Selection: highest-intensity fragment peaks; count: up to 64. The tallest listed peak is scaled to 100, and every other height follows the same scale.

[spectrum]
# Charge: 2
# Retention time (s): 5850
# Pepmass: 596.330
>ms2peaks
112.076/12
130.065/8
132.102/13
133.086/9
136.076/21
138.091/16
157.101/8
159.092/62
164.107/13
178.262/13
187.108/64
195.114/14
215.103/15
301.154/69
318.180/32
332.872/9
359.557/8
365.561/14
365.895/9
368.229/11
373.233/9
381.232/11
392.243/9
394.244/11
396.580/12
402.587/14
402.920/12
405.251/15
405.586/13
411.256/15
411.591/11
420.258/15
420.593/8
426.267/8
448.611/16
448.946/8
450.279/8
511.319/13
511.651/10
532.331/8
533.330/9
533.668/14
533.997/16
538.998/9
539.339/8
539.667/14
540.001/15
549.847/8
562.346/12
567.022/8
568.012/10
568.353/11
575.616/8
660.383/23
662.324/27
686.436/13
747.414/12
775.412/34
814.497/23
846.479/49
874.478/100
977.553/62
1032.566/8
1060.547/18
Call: DVYQRIVWL
Estimated confidence: 0.99
Runners-up: none
Modifications: none | Monoisotopic mass: 1190.6448 Da | Cleavages seen: 7 of 8 | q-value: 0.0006 | Source protein: Thimet oligopeptidase (THOP1, P52888) | Protein's organism: Homo sapiens | Precursor neutral mass: 1190.645 Da | Order not shown by the fragments: D1-V2
Assigned peaks:
- y1+, 132.102
- imm. Y, 136.076
- imm. W, 159.092
- a2+, 187.108
- b2+, 215.103
- y2+, 318.180
- b5+, 662.324
- y5+, 686.436
- a6+, 747.414
- b6+, 775.412
- y6+, 814.497
- a7+, 846.479
- b7+, 874.478
- y7+, 977.553
- a8+, 1032.566
- b8+, 1060.547

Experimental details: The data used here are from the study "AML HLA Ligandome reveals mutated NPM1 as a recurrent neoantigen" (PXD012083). The analysed material came from Homo sapiens. Sample conditions: clinical group: acute myeloid leukemia; extract: HLA-bound peptides (immunoprecipitation). Data were acquired on peptides that had not been treated with a protease. Fragmentation type: HCD.